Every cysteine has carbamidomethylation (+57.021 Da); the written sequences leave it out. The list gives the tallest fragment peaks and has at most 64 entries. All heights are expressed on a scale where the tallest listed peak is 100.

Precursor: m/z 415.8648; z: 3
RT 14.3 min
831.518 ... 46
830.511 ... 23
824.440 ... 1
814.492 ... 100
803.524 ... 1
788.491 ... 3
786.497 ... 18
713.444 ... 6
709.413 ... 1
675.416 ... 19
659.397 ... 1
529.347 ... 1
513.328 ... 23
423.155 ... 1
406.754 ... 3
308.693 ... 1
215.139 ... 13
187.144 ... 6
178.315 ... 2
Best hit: EM[+15.9949]EDTLNHLK 0.60; or something else 0.40
Labelled peaks:
423.155: c3
709.413: z6
824.440: z7

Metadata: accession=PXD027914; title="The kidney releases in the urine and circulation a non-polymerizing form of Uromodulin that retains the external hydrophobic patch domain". Derived from Homo sapiens. The peptides come from proteins digested with trypsin. Fragmentation = EThcD.